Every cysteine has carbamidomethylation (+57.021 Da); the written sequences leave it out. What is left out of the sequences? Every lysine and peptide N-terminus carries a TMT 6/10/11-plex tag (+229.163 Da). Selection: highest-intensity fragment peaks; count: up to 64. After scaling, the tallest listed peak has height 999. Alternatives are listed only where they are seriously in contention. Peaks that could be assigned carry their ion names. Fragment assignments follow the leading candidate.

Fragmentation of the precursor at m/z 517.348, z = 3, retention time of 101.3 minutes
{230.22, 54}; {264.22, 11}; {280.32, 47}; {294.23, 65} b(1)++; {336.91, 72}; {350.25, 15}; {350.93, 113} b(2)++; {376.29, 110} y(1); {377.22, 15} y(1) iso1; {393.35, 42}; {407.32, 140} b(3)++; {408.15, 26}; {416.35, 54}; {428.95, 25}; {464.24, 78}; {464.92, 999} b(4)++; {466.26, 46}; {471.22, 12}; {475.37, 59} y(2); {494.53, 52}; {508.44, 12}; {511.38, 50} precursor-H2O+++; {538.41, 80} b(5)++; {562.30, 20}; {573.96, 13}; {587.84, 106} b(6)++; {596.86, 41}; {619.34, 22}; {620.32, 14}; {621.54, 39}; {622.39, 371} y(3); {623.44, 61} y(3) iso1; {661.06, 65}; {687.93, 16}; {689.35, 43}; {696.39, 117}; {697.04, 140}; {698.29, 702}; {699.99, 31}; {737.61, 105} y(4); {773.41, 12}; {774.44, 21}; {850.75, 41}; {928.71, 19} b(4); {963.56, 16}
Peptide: KILDFVK
Conf.: 99%
Calculated monoisotopic mass: 1549.0212 Da | Intensity explained: 55% | Backbone bonds with an ion: 6 of 6 | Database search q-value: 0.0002 | Order not fixed by the main ion series: none

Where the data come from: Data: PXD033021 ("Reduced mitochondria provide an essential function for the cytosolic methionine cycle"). Sample source (organism): Paratrimastix pyriformis. Conditions of this sample: material: cells; tmt channels: differential centrifugation subcellular fractions (LOPIT). The peptides result from digestion with trypsin. For these measurements the instrument was Orbitrap Fusion and fragmentation was done by CID. Fragments were measured at unit resolution, so match them within 0.5 m/z.